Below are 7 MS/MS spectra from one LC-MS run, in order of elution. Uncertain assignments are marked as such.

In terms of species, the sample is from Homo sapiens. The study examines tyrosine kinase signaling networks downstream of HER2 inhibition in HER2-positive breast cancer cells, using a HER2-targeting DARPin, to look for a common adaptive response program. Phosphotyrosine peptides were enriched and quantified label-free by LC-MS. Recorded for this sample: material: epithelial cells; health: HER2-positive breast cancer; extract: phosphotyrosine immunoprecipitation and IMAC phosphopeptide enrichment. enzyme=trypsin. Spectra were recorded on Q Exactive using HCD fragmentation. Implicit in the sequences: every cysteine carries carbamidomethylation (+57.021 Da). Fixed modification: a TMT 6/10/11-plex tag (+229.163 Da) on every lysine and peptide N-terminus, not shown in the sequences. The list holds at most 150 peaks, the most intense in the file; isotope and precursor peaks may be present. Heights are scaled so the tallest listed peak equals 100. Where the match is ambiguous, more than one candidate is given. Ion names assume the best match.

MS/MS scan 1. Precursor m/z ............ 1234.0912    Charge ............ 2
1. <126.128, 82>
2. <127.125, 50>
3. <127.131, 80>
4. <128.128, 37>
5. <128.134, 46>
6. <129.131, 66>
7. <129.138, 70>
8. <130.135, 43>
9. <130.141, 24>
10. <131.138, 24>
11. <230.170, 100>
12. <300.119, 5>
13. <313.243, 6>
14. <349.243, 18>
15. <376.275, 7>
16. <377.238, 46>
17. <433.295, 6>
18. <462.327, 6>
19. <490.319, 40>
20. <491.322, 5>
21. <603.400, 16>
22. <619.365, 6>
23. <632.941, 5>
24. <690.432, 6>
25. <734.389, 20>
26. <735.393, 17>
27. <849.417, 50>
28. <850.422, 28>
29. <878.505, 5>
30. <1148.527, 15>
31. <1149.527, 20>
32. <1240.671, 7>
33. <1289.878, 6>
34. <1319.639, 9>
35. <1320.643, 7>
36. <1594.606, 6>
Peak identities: y1 at 376.275, y2 at 433.295, y4 at 603.400, y5 at 690.432, y7 at 878.505, y10 at 1319.639, b1 at 377.238, b2 at 490.319, b3 at 619.365, b4 at 734.389, b5 at 849.417, b8 at 1148.527, a1 at 349.243, a2 at 462.327, int. DPS at 300.119, cleaved tag at 230.170, tag reporter at 126.128, tag reporter at 127.125, tag reporter at 127.131, tag reporter at 128.128, tag reporter at 128.134, tag reporter at 129.131, tag reporter at 129.138, tag reporter at 130.135, tag reporter at 130.141, tag reporter at 131.138, b2 M+1 at 491.322, b4 M+1 at 735.393, b5 M+1 at 850.422, b8 M+1 at 1149.527, y10 M+1 at 1320.643
Leading candidate: FLEDDPSDPTY(+79.97)TSSLGGK
Confidence: favoured
Close rivals: FLEDDPSDPT(+79.97)YTSSLGGK - outside chance

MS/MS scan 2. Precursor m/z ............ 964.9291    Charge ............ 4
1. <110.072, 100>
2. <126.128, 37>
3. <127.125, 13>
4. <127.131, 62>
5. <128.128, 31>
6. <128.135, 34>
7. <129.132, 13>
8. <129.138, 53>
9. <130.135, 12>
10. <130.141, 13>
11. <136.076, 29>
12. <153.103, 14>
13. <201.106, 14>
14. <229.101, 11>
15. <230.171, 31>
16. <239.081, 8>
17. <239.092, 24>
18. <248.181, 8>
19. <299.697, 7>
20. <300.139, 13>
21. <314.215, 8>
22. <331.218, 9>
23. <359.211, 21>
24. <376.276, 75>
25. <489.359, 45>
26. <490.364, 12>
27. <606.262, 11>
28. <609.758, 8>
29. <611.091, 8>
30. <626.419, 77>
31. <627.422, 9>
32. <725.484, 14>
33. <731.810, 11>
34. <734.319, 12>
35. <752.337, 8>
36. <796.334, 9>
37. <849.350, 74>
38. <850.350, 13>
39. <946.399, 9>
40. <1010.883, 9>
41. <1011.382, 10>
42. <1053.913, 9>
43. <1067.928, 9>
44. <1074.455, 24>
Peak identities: y1 at 376.276, y2 at 489.359, y3 at 626.419, y4 at 725.484, b1 at 359.211, b4 at 734.319, b5 at 849.350, b6 at 946.399, b8 at 1074.455, b9^2+ at 606.262, b11^2+ at 731.810, b12^2+ at 796.334, b15^2+ at 1010.883, a1 at 331.218, int. PM-28 at 201.106, int. PM at 229.101, int. PMA at 300.139, imm(H) at 110.072, imm(Y) at 136.076, cleaved tag at 230.171, tag reporter at 126.128, tag reporter at 127.125, tag reporter at 127.131, tag reporter at 128.128, tag reporter at 128.135, tag reporter at 129.132, tag reporter at 129.138, tag reporter at 130.135, tag reporter at 130.141, y2 M+1 at 490.364, y3 M+1 at 627.422, b5 M+1 at 850.350, b15^2+ M+1 at 1011.382
Leading candidate: EMEDDPAGHHNEY(+79.97)EGIPMAEEYDYVHLK
Confidence: uncertain
Close rivals: EMEDDPAGHHNEYEGIPMAEEY(+79.97)DYVHLK - outside chance; EMEDDPAGHHNEYEGIPMAEEYDY(+79.97)VHLK - outside chance

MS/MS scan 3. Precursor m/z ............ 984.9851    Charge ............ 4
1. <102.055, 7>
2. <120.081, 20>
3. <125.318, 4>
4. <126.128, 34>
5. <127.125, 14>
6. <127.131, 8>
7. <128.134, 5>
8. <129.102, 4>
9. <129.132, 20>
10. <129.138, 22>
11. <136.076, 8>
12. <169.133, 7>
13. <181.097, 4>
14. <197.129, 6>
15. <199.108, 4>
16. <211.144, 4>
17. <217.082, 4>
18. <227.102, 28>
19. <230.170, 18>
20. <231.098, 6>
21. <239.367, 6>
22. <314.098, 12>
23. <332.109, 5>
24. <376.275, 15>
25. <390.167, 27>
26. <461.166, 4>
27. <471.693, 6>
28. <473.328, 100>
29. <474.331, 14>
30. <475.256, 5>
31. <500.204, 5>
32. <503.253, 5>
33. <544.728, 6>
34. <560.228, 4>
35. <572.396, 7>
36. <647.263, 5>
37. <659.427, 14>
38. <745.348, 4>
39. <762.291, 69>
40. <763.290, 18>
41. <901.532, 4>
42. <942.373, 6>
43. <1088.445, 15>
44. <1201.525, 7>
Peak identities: y1 at 376.275, y2 at 473.328, y3 at 572.396, y4 at 659.427, y6 at 901.532, b2 at 560.228, b3 at 647.263, b4 at 762.291, b8 at 1088.445, b9 at 1201.525, b6-18 at 942.373, int. PV-28 at 169.133, int. PT-18 at 181.097, int. PV at 197.129, int. PT at 199.108, int. LP at 211.144, int. DT at 217.082, int. PE at 227.102, int. TE at 231.098, int. EDS-18 at 314.098, int. EDS at 332.109, int. PEY at 390.167, int. PEYI at 503.253, int. PEYINQ at 745.348, imm(E) at 102.055, imm(F) at 120.081, imm(Y) at 136.076, cleaved tag at 230.170, tag reporter at 126.128, tag reporter at 127.125, tag reporter at 127.131, tag reporter at 128.134, tag reporter at 129.132, tag reporter at 129.138, y2 M+1 at 474.331, b4 M+1 at 763.290
Leading candidate: Y(+79.97)SSDPTGALTEDSIDDTFLPVPEYINQSVPK
Confidence: probable

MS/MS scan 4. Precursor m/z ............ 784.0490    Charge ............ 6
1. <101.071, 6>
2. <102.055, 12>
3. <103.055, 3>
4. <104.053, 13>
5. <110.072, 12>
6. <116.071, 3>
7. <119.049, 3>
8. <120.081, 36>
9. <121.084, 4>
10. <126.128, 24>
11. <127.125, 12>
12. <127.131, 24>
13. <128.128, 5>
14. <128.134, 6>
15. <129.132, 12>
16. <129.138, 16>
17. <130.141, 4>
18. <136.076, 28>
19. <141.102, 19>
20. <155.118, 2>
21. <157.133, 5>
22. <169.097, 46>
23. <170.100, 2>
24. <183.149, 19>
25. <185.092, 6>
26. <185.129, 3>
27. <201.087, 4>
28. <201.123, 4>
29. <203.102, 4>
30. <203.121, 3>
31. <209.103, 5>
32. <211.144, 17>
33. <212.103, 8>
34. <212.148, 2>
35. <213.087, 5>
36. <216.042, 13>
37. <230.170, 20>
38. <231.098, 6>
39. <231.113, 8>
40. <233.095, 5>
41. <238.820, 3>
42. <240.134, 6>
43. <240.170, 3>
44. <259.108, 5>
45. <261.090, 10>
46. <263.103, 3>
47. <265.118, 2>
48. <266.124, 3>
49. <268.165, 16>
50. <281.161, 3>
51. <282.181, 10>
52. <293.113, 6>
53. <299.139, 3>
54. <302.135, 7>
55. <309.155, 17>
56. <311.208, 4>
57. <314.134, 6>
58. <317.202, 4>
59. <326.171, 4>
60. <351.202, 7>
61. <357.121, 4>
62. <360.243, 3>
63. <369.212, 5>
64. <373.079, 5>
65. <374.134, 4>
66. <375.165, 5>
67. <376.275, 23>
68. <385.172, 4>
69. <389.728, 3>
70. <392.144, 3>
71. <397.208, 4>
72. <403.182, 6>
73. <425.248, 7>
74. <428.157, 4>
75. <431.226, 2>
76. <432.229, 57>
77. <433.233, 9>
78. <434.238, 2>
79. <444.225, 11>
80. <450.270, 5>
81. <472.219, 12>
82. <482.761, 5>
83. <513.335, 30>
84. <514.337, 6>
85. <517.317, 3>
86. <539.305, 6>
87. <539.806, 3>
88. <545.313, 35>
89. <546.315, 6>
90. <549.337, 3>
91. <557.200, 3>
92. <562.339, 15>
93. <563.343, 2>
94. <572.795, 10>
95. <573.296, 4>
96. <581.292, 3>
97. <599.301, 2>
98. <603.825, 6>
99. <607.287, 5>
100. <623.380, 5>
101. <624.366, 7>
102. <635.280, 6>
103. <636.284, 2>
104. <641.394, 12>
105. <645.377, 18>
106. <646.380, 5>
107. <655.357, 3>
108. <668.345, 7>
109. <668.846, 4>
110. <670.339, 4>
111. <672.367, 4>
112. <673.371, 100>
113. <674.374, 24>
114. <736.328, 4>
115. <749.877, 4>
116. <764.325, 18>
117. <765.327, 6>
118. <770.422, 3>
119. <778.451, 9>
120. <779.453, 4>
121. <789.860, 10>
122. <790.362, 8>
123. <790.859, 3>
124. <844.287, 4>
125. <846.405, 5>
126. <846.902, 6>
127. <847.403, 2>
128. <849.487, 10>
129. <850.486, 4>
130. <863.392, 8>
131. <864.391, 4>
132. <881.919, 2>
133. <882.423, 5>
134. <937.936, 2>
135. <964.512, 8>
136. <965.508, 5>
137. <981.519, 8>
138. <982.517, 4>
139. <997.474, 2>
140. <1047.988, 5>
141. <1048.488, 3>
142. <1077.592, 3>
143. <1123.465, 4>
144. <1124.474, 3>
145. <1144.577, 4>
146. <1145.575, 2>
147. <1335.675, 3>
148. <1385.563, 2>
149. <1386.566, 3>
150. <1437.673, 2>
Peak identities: y1 at 376.275, y2 at 513.335, y3 at 641.394, y4 at 778.451, y4^2+ at 389.728, y5 at 849.487, y5^2+ at 425.248, y6 at 964.512, y6^2+ at 482.761, y7 at 1077.592, y7^2+ at 539.305, y8^2+ at 603.825, y9 at 1335.675, y9^2+ at 668.345, y10^2+ at 789.860, y11^2+ at 846.405, y12^2+ at 881.919, b1 at 317.202, b2 at 432.229, b3 at 545.313, b4 at 673.371, b5 at 770.422, b7 at 981.519, b8 at 1144.577, y3-18 at 623.380, y3-17 at 624.366, y13-17^2+ at 937.936, b4-18 at 655.357, a3 at 517.317, a4 at 645.377, int. AP-28 at 141.102, int. LA-28 at 157.133, int. AP at 169.097, int. PL-28 at 183.149, int. DP-28 at 185.092, int. LA at 185.129, int. EA at 201.087, int. VT at 201.123, int. TT at 203.102, int. AH at 209.103, int. PL at 211.144, int. PN at 212.103, int. DP at 213.087, int. TE at 231.098, int. ME-28 at 233.095, int. APA at 240.134, int. ME at 261.090, int. FD at 263.103, int. YE-28 at 265.118, int. HQ at 266.124, int. PAV at 268.165, int. PLA at 282.181, int. YE at 293.113, int. TEA at 302.135, int. PPN at 309.155, int. DPL at 326.171, int. IY(+79.97) at 357.121, int. PAVT at 369.212, int. Y(+79.97)E at 373.079, int. EFD-18 at 374.134, int. PNY at 375.165, int. EFD at 392.144, int. DPLA at 397.208, int. HQH at 403.182, int. AIY(+79.97) at 428.157, int. PLAPA at 450.270, int. PPNY at 472.219, int. PLAPAV at 549.337, int. EAIY(+79.97) at 557.200, int. PAVTTE at 599.301, int. PPNYY at 635.280, int. PPNYYE at 764.325, imm(Q) at 101.071, imm(E) at 102.055, imm(M) at 104.053, imm(H) at 110.072, imm(F) at 120.081, imm(Y) at 136.076, imm(Y(ph)) at 216.042, cleaved tag at 230.170, tag reporter at 126.128, tag reporter at 127.125, tag reporter at 127.131, tag reporter at 128.128, tag reporter at 128.134, tag reporter at 129.132, tag reporter at 129.138, tag reporter at 130.141, imm(F) M+1 at 121.084, int. AP M+1 at 170.100, int. PL M+1 at 212.148, b2 M+1 at 433.233, b2 M+2 at 434.238, y2 M+1 at 514.337, y7^2+ M+1 at 539.806, b3 M+1 at 546.315, int. PPNYY M+1 at 636.284, a4 M+1 at 646.380, y9^2+ M+1 at 668.846, b4 M+1 at 674.374, int. PPNYYE M+1 at 765.327, y4 M+1 at 779.453, y10^2+ M+1 at 790.362, y10^2+ M+2 at 790.859, y11^2+ M+1 at 846.902, y11^2+ M+2 at 847.403, y5 M+1 at 850.486, y6 M+1 at 965.508, b7 M+1 at 982.517, b8 M+1 at 1145.575
Leading candidate: SDLQPPNYYEVMEFDPLAPAVTTEAIY(+79.97)EEIDAHQHK
Confidence: uncertain
Close rivals: SDLQPPNYY(+79.97)EVMEFDPLAPAVTTEAIYEEIDAHQHK - outside chance; SDLQPPNYYEVMEFDPLAPAVT(+79.97)TEAIYEEIDAHQHK - outside chance

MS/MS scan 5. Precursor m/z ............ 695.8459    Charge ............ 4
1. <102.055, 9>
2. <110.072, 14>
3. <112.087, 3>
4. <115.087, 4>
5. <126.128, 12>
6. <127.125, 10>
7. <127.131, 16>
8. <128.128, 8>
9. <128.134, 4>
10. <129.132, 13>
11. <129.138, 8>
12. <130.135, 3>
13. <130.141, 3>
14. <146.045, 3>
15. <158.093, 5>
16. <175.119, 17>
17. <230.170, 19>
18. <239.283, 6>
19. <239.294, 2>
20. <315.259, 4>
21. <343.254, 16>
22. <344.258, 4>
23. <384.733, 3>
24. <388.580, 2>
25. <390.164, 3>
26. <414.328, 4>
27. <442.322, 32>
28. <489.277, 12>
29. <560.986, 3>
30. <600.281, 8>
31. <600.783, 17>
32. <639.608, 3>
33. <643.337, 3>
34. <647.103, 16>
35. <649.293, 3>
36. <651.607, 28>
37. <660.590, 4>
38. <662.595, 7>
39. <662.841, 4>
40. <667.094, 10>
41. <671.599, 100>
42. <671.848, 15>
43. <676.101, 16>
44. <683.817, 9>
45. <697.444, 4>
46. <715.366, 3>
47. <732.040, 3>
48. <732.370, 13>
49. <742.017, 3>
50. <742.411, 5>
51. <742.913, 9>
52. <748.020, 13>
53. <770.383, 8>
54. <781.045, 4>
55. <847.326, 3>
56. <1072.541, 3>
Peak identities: y1 at 175.119, y4 at 489.277, y6 at 847.326, y9^2+ at 600.281, b1 at 343.254, b2 at 442.322, y1-17 at 158.093, b12-98^2+ at 742.411, a1 at 315.259, a2 at 414.328, imm(E) at 102.055, imm(H) at 110.072, imm(R-17) at 112.087, cleaved tag at 230.170, tag reporter at 126.128, tag reporter at 127.125, tag reporter at 127.131, tag reporter at 128.128, tag reporter at 128.134, tag reporter at 129.132, tag reporter at 129.138, tag reporter at 130.135, tag reporter at 130.141, b1 M+1 at 344.258
Leading candidate: LVPTGPTHREPS(+79.97)PVRY(+79.97)DNLSR
Confidence: favoured
Close rivals: LVPT(+79.97)GPTHREPSPVRY(+79.97)DNLSR - outside chance; LVPTGPT(+79.97)HREPSPVRY(+79.97)DNLSR - outside chance

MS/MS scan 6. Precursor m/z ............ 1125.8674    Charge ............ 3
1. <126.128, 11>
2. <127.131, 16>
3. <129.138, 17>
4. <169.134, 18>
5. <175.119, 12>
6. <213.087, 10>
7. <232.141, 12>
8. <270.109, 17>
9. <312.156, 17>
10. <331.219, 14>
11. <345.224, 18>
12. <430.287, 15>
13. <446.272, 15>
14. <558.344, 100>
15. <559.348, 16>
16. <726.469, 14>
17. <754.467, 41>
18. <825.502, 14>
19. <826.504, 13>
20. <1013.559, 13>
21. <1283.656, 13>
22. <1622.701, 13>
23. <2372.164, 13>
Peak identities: y1 at 175.119, y2 at 232.141, y3 at 345.224, y4 at 446.272, b1 at 331.219, b2 at 430.287, b3 at 558.344, b5 at 754.467, b6 at 825.502, b8 at 1013.559, a5 at 726.469, int. PD at 213.087, int. GPD at 270.109, int. PVD at 312.156, tag reporter at 126.128, tag reporter at 127.131, tag reporter at 129.138, b3 M+1 at 559.348, b6 M+1 at 826.504
Leading candidate: TVQPVAMGPDGLPVDASS(+79.97)VSNNY(+79.97)IQTLGR
Confidence: outside chance
Close rivals: TVQPVAMGPDGLPVDASSVS(+79.97)NNY(+79.97)IQTLGR - outside chance; TVQPVAMGPDGLPVDAS(+79.97)SVSNNY(+79.97)IQTLGR - outside chance; TVQPVAMGPDGLPVDASS(+79.97)VS(+79.97)NNYIQTLGR - outside chance

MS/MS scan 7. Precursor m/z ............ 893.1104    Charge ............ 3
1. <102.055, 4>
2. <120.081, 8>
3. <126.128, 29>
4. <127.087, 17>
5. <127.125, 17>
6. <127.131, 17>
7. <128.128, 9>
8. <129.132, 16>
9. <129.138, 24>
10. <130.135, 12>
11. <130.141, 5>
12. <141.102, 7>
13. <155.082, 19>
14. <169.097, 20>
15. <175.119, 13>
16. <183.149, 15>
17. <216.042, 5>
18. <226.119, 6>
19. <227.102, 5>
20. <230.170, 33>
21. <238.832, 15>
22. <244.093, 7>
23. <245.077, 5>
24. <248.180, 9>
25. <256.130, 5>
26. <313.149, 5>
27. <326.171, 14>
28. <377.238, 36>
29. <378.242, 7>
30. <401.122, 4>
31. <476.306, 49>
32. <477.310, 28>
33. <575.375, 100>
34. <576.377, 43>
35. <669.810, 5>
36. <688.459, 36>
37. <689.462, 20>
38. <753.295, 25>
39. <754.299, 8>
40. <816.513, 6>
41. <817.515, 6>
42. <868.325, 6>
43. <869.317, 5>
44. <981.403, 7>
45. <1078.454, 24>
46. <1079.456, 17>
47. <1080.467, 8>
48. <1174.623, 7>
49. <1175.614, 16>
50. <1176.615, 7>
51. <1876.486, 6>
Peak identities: y1 at 175.119, y5 at 753.295, y6 at 868.325, y7 at 981.403, y8 at 1078.454, b1 at 377.238, b2 at 476.306, b3 at 575.375, b4 at 688.459, b5 at 816.513, b8 at 1174.623, y2-17 at 401.122, int. GP-28 at 127.087, int. PA-28 at 141.102, int. GP at 155.082, int. PA at 169.097, int. GPA at 226.119, int. NE at 244.093, int. ED at 245.077, int. PAS at 256.130, int. GPAS at 313.149, int. PLD at 326.171, imm(E) at 102.055, imm(F) at 120.081, imm(Y(ph)) at 216.042, cleaved tag at 230.170, tag reporter at 126.128, tag reporter at 127.125, tag reporter at 127.131, tag reporter at 128.128, tag reporter at 129.132, tag reporter at 129.138, tag reporter at 130.135, tag reporter at 130.141, b1 M+1 at 378.242, b2 M+1 at 477.310, b3 M+1 at 576.377, b4 M+1 at 689.462, y5 M+1 at 754.299, y8 M+1 at 1079.456, y8 M+2 at 1080.467
Leading candidate: FVVIQNEDLGPASPLDSTFY(+79.97)R
Confidence: secure